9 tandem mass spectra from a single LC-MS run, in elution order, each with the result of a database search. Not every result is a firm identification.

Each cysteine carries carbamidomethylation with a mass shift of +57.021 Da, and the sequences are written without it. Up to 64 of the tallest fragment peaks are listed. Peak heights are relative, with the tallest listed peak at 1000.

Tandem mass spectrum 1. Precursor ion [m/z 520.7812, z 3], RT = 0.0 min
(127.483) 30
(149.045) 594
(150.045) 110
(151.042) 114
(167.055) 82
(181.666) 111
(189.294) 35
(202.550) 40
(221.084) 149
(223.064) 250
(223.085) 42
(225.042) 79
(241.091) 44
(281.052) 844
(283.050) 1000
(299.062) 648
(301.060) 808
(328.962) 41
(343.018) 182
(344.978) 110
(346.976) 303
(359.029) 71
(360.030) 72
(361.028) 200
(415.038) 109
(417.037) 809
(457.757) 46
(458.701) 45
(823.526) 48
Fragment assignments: none made
Interpretation: unidentified

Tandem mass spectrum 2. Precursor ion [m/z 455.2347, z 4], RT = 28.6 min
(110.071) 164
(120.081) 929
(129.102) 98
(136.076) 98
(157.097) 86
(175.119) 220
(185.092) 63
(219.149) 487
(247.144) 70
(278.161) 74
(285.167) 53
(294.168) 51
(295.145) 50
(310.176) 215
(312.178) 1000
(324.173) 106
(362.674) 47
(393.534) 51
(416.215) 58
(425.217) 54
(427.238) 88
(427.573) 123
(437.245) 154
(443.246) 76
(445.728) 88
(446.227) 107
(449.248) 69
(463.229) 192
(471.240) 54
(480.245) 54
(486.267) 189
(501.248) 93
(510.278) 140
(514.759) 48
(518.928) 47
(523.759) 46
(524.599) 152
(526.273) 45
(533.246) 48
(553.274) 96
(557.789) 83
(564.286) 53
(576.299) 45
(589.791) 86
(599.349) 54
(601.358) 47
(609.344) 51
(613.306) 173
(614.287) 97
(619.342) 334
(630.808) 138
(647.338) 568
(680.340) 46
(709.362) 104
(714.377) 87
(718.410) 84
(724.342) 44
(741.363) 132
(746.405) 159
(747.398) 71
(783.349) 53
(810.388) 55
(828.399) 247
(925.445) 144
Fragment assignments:
m/z 175.12: y1 +R
m/z 312.18: y2 +H
m/z 526.27: y4 +VD
m/z 613.31: y5 +S
m/z 741.36: y6 +Q
m/z 828.40: y7 +S
m/z 925.45: y8 +P
m/z 463.23: y8^2
m/z 524.60: y14^3
m/z 247.14: b2 +FV
m/z 294.17: y2-H2O
m/z 724.34: y6-NH3
m/z 362.67: y6-NH3^2
m/z 810.39: y7-H2O
m/z 219.15: a2
m/z 157.10: internal PS-CO
m/z 185.09: internal PS
m/z 285.17: internal AGR
m/z 110.07: imm(H)
m/z 120.08: imm(F)
Interpretation: FVAGRPQHPSQSVDHR (near certain)

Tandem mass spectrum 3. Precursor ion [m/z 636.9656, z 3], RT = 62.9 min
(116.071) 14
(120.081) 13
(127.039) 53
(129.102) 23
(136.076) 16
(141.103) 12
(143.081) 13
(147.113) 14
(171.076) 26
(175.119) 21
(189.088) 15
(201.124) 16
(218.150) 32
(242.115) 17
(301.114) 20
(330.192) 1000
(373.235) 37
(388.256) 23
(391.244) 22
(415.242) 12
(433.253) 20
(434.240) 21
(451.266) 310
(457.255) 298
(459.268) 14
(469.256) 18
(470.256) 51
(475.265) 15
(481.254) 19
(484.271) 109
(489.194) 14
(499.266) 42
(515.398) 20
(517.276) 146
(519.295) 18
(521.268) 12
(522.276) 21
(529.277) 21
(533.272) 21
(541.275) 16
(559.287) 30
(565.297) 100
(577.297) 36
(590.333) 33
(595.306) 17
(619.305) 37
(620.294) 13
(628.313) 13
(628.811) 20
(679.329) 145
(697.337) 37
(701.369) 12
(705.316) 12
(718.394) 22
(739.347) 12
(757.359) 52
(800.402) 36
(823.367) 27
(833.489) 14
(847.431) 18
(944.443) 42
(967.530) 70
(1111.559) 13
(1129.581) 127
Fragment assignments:
m/z 147.11: y1 +K
m/z 218.15: y2 +A
m/z 388.26: y4 +GI
m/z 519.30: y5 +M
m/z 590.33: y6 +A
m/z 718.39: y7 +Q
m/z 847.43: y8 +E
m/z 189.09: b2 +ST
m/z 489.19: b5 +AND
m/z 129.10: y1-H2O
m/z 201.12: y2-NH3
m/z 701.37: y7-NH3
m/z 171.08: b2-H2O
m/z 242.12: b3-H2O
Interpretation: STANDIQANM[+15.9949]EQAMGIAK (very likely)

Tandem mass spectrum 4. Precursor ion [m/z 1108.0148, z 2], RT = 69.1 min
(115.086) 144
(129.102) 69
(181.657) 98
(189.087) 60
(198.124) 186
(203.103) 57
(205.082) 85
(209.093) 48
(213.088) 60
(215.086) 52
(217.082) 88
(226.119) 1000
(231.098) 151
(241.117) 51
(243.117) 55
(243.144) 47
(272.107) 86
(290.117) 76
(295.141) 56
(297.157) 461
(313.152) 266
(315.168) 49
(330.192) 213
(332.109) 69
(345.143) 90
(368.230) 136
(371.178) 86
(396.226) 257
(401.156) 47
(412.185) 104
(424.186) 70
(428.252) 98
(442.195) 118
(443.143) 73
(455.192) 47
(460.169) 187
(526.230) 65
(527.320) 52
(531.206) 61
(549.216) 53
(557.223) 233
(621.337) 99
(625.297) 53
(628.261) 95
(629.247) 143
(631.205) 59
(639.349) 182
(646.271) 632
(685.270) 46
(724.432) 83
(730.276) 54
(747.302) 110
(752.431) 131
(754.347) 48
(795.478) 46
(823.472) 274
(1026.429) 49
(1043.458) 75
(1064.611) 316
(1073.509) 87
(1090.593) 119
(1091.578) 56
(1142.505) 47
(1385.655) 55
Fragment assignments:
m/z 205.08: y2 +DA
m/z 549.22: y5 +QSE
m/z 646.27: y6 +P
m/z 1073.51: y10
m/z 747.30: b7
m/z 1043.46: b10 +PQA
m/z 1142.51: b11 +V
m/z 1385.66: b13 +KD
m/z 531.21: y5-H2O
m/z 628.26: y6-H2O
m/z 629.25: y6-NH3
m/z 371.18: b4-H2O
m/z 730.28: b7-NH3
m/z 1026.43: b10-NH3
m/z 129.10: a2
m/z 272.11: internal GMT-H2O
m/z 290.12: internal GMT
m/z 295.14: internal PQS-H2O
m/z 297.16: internal PQA
m/z 313.15: internal PQS
m/z 332.11: internal SED
m/z 345.14: internal TEN
m/z 396.23: internal PQAV
m/z 412.19: internal DPQA
m/z 428.25: internal KDLA
m/z 442.20: internal PQSE
m/z 455.19: internal NDPQ
m/z 460.17: internal TEND
m/z 557.22: internal PQSED
m/z 639.35: internal PQAVKD
Interpretation: VGMTENDPQAVKDLAPQSEDA (very likely)

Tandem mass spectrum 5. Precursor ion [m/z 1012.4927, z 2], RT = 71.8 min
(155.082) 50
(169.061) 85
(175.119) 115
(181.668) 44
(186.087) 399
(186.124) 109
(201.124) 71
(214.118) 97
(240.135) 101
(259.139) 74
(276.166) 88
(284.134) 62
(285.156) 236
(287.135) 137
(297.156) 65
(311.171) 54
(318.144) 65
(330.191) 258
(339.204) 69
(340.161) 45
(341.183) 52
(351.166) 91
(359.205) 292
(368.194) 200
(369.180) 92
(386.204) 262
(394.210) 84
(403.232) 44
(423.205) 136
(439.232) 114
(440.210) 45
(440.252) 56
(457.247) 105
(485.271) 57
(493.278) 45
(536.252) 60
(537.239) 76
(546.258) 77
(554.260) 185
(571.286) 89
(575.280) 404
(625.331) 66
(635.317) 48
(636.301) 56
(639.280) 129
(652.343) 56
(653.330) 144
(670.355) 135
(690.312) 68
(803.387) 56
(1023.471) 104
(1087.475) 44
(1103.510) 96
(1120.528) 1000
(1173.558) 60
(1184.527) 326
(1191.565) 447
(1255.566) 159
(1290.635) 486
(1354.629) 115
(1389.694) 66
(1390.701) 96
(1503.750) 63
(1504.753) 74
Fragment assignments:
m/z 175.12: y1 +R
m/z 276.17: y2 +T
m/z 423.21: y3 +M[+15.9949]
m/z 639.28: y5 +TD
m/z 1087.48: y9
m/z 1184.53: y10 +P
m/z 1255.57: y11 +A
m/z 1354.63: y12 +V
m/z 186.09: b2 +AN
m/z 285.16: b3 +V
m/z 386.20: b4 +T
m/z 457.25: b5 +A
m/z 571.29: b6 +N
m/z 670.36: b7 +V
m/z 259.14: y2-NH3
m/z 359.21: y3-CH4SO
m/z 575.28: y5-CH4SO
m/z 690.31: y6-CH4SO
m/z 803.39: y7-CH4SO
m/z 1023.47: y9-CH4SO
m/z 1120.53: y10-CH4SO
m/z 1191.57: y11-CH4SO
m/z 1290.64: y12-CH4SO
m/z 1503.75: y14-CH4SO
m/z 169.06: b2-NH3
m/z 368.19: b4-H2O
m/z 369.18: b4-NH3
m/z 439.23: b5-H2O
m/z 440.21: b5-NH3
m/z 554.26: b6-NH3
m/z 652.34: b7-H2O
m/z 653.33: b7-NH3
m/z 287.14: internal TAN
m/z 318.14: internal PGY
m/z 546.26: internal PGYID
m/z 1504.75: y14-CH4SO+i
Interpretation: ANVTANVVAPGYIDTDM[+15.9949]TR (near certain)

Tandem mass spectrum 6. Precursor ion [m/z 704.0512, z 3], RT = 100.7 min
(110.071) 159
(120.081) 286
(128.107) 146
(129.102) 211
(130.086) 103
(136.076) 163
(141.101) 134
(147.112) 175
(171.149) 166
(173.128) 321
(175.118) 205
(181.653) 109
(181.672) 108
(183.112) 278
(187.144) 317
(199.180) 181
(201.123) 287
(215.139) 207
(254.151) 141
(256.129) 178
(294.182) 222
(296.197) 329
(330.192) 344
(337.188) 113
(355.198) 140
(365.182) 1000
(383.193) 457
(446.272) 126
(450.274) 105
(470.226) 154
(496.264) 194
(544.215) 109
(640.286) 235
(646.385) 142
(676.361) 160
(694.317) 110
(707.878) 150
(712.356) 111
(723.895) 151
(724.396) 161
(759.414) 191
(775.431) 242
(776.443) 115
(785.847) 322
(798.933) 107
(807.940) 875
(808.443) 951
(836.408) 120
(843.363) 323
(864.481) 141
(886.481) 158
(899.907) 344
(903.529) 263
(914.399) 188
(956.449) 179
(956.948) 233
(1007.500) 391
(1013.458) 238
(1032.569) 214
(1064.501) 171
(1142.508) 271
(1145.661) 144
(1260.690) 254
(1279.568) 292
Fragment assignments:
m/z 175.12: y1 +R
m/z 446.27: y4 +ITG
m/z 646.39: y6 +TV
m/z 775.43: y7 +E
m/z 903.53: y8 +K
m/z 1032.57: y9 +E
m/z 1145.66: y10 +L
m/z 1260.69: y11 +D
m/z 723.90: y13^2 +SV
m/z 759.41: y14^2 +A
m/z 807.94: y15^2 +P
m/z 864.48: y16^2 +L
m/z 383.19: b4
m/z 798.93: y15-H2O^2
m/z 365.18: b4-H2O
m/z 254.15: a3
m/z 355.20: a4
m/z 256.13: internal PAS
m/z 470.23: internal PASVD
m/z 724.40: y13^2+i
m/z 808.44: y15^2+i
Interpretation: [-17.0265]-QGLTLPASVDLEKETVITGR (near certain)
Likely interfering peptide: VTLLDGAYHEVDSSEMAFK (3+, m/z 704.67): y1 147.11, b2 201.12, y2 294.18, y4 496.26, y8 914.40, y9 1013.46, y10 1142.51, y11 1279.57

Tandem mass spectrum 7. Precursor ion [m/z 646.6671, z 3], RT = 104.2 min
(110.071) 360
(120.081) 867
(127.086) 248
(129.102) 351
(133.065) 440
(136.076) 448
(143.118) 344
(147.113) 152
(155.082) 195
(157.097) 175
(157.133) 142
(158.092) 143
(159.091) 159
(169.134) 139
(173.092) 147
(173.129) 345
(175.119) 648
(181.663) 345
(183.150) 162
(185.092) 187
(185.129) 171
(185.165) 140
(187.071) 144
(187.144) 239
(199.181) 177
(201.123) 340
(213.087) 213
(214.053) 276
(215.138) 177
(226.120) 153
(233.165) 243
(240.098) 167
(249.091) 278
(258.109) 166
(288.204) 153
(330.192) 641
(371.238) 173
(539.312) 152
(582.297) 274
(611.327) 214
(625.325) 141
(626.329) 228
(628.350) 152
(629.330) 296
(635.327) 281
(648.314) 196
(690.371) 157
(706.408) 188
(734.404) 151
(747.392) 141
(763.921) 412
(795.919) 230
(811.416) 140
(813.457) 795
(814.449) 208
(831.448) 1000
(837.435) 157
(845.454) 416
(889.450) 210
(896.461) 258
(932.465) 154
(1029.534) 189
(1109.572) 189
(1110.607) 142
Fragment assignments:
m/z 175.12: y1 +R
m/z 288.20: y2 +L
m/z 625.33: y10^2
m/z 795.92: y13^2 +DLI
m/z 249.09: b2 +TM[+15.9949]
m/z 845.45: b7
m/z 158.09: y1-NH3
m/z 1029.53: y9-CH4SO
m/z 763.92: y13-CH4SO^2
m/z 185.09: b2-CH4SO
m/z 120.08: imm(F)
Interpretation: TM[+15.9949]VDLIRPIEFGDM[+15.9949]LR (very likely)

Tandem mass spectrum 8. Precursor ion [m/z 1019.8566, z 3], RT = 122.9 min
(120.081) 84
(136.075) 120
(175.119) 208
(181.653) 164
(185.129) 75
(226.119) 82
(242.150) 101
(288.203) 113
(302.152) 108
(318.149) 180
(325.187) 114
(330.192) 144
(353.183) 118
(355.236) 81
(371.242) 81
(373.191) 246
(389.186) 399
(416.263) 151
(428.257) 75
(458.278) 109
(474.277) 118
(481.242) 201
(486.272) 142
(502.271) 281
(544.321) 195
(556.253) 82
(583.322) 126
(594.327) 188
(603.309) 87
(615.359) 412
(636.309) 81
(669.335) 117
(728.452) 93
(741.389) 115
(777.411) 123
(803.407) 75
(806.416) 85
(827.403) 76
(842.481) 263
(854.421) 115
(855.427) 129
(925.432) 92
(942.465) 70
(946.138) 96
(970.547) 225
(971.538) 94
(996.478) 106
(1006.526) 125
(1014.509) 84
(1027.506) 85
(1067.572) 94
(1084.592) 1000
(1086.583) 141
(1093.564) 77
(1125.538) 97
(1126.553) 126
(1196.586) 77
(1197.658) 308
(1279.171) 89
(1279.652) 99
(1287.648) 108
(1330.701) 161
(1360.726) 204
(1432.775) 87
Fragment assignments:
m/z 175.12: y1 +R
m/z 288.20: y2 +L
m/z 416.26: y3 +Q
m/z 544.32: y4 +Q
m/z 615.36: y5 +A
m/z 728.45: y6 +I
m/z 842.48: y7 +N
m/z 970.55: y8 +Q
m/z 1084.59: y9 +N
m/z 1197.66: y10 +L
m/z 1360.73: y11 +Y
m/z 318.15: b3 +M[+15.9949]GL
m/z 389.19: b4 +A
m/z 502.27: b5 +I
m/z 1067.57: y9-NH3
m/z 325.19: b4-CH4SO
m/z 854.42: b9-NH3
m/z 474.28: a5
m/z 185.13: internal LA
m/z 242.15: internal QL
m/z 355.24: internal GLAI
m/z 556.25: internal PGTNW
m/z 669.34: internal PGTNWI
m/z 136.08: imm(Y)
Interpretation: M[+15.9949]GLAIPGTNWIGQAAEAYLNQNIAQQLR (near certain)

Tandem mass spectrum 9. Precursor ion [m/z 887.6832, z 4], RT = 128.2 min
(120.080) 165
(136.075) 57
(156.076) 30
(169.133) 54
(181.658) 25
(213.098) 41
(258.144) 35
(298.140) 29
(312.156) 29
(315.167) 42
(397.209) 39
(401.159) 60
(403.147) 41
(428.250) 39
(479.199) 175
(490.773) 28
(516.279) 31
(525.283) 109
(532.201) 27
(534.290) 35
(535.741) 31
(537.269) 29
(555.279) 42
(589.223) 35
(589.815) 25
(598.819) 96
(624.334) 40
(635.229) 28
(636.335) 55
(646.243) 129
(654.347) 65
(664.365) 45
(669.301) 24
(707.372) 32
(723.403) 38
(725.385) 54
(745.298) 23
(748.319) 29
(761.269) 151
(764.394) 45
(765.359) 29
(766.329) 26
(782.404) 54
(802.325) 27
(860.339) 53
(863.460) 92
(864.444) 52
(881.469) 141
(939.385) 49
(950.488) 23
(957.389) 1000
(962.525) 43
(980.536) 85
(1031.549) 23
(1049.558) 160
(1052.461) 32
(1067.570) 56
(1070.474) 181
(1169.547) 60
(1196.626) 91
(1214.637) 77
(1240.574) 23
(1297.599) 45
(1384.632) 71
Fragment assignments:
m/z 156.08: y1 +H
m/z 213.10: y2 +G
m/z 401.16: y4 +GM
m/z 532.20: y5 +M
m/z 589.22: y6 +G
m/z 646.24: y7 +G
m/z 761.27: y8 +D
m/z 860.34: y9 +V
m/z 957.39: y10 +P
m/z 479.20: y10^2
m/z 1070.47: y11 +I
m/z 535.74: y11^2
m/z 1169.55: y12 +V
m/z 1240.57: y13 +A
m/z 1297.60: y14 +G
m/z 1384.63: y15 +S
m/z 258.14: b3 +VGT
m/z 555.28: b6 +PAE
m/z 654.35: b7 +V
m/z 725.39: b8 +A
m/z 782.40: b9 +G
m/z 881.47: b10 +V
m/z 980.54: b11 +V
m/z 1067.57: b12 +S
m/z 1214.64: b13 +F
m/z 939.39: y10-H2O
m/z 1052.46: y11-H2O
m/z 537.27: b6-H2O
m/z 636.34: b7-H2O
m/z 707.37: b8-H2O
m/z 764.39: b9-H2O
m/z 863.46: b10-H2O
m/z 962.53: b11-H2O
m/z 1049.56: b12-H2O
m/z 1196.63: b13-H2O
m/z 298.14: internal PAE
m/z 312.16: internal PVD
m/z 315.17: internal SGAV
m/z 397.21: internal PAEV
m/z 403.15: internal ASED
m/z 120.08: imm(F)
m/z 136.08: imm(Y)
Interpretation: VGTPAEVAGVVSFLASEDASYISGAVIPVDGGMGMGH (near certain)

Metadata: Biological source: Mycobacterium tuberculosis H37Rv. enzyme=trypsin. Instrument | Orbitrap Eclipse.